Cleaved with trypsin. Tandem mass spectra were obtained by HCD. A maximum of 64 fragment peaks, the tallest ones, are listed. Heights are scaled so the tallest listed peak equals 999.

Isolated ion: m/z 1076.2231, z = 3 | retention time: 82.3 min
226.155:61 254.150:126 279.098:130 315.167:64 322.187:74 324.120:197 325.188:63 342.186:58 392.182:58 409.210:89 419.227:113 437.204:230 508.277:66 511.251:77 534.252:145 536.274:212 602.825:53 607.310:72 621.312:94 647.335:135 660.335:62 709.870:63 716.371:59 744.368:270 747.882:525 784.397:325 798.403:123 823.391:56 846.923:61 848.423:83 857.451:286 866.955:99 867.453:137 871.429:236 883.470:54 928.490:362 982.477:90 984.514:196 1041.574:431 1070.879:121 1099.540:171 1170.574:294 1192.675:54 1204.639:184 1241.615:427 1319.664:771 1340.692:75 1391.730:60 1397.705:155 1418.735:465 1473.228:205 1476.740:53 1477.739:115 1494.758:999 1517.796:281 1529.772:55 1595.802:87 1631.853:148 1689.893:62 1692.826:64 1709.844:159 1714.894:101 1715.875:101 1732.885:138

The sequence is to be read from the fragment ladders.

From precursor m/z 1076.2231 and charge 3+, the neutral mass comes to 3225.647 Da.

In the y series, reading runs from the C-terminus and begins at water plus a proton (19.018):
y(n) 419.227: +400.209 = an open gap
y(n) 534.252: +115.025 = D
y(n) 647.335: +113.083 = L/I
y(n) 784.397: +137.062 = H
y(n) 871.429: +87.032 = S
y(n) 984.514: +113.085 = L/I
y(n) 1099.540: +115.026 = D
y(n) 1170.574: +71.034 = A
y(n) 1241.615: +71.041 = A
y(n) 1340.692: +99.077 = V
y(n) 1397.705: +57.013 = G
y(n) 1494.758: +97.053 = P
y(n) 1595.802: +101.044 = T
y(n) 1709.844: +114.042 = N
Delta (MH+ - last y): 1516.81 = an open gap

b ions: N-terminus first, starting mass one proton (1.007):
b(n) 324.120: +323.113 = tentatively C(+57.02) + Y, order unknown
b(n) 437.204: +113.084 = L/I
b(n) 536.274: +99.070 = V
b(n) 607.310: +71.036 = A
b(n) 744.368: +137.058 = H
b(n) 857.451: +113.083 = L/I
b(n) 928.490: +71.039 = A
b(n) 1041.574: +113.084 = L/I
b(n) 1204.639: +163.065 = Y
b(n) 1319.664: +115.025 = D
b(n) 1418.735: +99.071 = V
b(n) 1517.796: +99.061 = V
b(n) 1631.853: +114.057 = N
b(n) 1732.885: +101.032 = T

What the steps support is <323.113>LVAHLALYDVVNTPGVAADLSHLD<400.209>; they leave the rest open. L stands for leucine or isoleucine, which have the same mass.

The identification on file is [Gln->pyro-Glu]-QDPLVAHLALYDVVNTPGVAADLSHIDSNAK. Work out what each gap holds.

The gap of 323.113 is [Gln->pyro-Glu]-QDP, calculated 323.112.
The gap of 400.209 is SNAK, calculated 400.207.
Peptide mass: 3225.631 Da (calculated).

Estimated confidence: 0.99
Peak labels:
| m/z | ion |
|---|---|
| 419.23 | y4 |
| 534.25 | y5 |
| 647.34 | y6 |
| 784.40 | y7 |
| 871.43 | y8 |
| 984.51 | y9 |
| 1099.54 | y10 |
| 1170.57 | y11 |
| 1241.62 | y12 |
| 621.31 | y12 2+ |
| 1340.69 | y13 |
| 1397.71 | y14 |
| 1494.76 | y15 |
| 747.88 | y15 2+ |
| 1595.80 | y16 |
| 798.40 | y16 2+ |
| 1709.84 | y17 |
| 324.12 | b3 |
| 437.20 | b4 |
| 536.27 | b5 |
| 607.31 | b6 |
| 744.37 | b7 |
| 857.45 | b8 |
| 928.49 | b9 |
| 1041.57 | b10 |
| 1204.64 | b11 |
| 602.83 | b11 2+ |
| 1319.66 | b12 |
| 660.34 | b12 2+ |
| 1418.74 | b13 |
| 709.87 | b13 2+ |
| 1517.80 | b14 |
| 1631.85 | b15 |
| 1732.89 | b16 |
| 866.96 | b16 2+ |
| 315.17 | y3-NH3 |
| 1476.74 | y15-H2O |
| 1477.74 | y15-NH3 |
| 1692.83 | y17-NH3 |
| 846.92 | y17-NH3 2+ |
| 1714.89 | b16-H2O |
| 1715.88 | b16-NH3 |
| 409.21 | a4 |
| 508.28 | a5 |
| 716.37 | a7 |
| 254.15 | internal-PGV |
| 279.10 | internal-YD |
| 322.19 | internal-AHL |
| 325.19 | internal-PGVA |
| 392.18 | internal-LYD |
| 511.25 | internal-PGVAAD |
| 867.45 | b16 2+ 13C |